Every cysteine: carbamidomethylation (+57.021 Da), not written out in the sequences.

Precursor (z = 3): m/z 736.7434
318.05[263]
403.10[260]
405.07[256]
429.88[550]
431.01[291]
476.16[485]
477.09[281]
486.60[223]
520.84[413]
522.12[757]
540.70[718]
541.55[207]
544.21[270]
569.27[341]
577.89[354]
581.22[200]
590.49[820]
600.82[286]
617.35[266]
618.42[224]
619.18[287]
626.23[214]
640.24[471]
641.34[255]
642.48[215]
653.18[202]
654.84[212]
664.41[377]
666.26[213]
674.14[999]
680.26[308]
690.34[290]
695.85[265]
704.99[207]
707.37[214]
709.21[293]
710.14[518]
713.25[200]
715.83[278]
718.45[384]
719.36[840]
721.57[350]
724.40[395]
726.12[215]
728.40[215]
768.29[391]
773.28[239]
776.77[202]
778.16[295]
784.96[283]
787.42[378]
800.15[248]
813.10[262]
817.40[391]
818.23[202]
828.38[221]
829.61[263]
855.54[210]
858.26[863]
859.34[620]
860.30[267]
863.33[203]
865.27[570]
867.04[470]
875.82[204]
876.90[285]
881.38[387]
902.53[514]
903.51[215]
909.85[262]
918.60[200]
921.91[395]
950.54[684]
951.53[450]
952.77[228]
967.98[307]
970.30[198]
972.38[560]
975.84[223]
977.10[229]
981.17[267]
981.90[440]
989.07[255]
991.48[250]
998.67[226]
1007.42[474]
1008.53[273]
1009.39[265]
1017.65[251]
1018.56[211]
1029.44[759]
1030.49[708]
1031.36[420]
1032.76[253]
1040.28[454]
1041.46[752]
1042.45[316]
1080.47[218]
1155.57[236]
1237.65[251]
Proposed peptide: ITAGLIAGAIGAAVGNPADVAMVR, 0.99
Monoisotopic mass: 2207.2096 Da
Explained intensity: 29%
Bonds covered: 16 of 23
Neutral mass: 2207.208 Da
Stretches of unproven order: I1-L5, G8-A9, G11-A13
Peaks accounted for: 405.07 -> y3 | 476.16 -> y4 | 540.70 -> b13^2 | 569.27 -> b6 | 590.49 -> b14^2 | 640.24 -> b7 | 641.34 -> b7 iso1 | 664.41 -> y14^2 | 690.34 -> y6 | 724.40 -> b17^2 | 768.29 -> b9 | 784.96 -> y17^2 | 817.40 -> b19^2 | 858.26 -> y8 | 867.04 -> b20^2 | 876.90 -> y19^2 | 881.38 -> b10 | 902.53 -> b21^2 | 967.98 -> b22^2 | 972.38 -> y9 | 991.48 -> b12-H2O | 1017.65 -> b23^2 | 1029.44 -> y10 | 1080.47 -> b13

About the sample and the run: enzyme=trypsin. Fragment ions were generated by CID. Fragment tolerance: 0.5 m/z.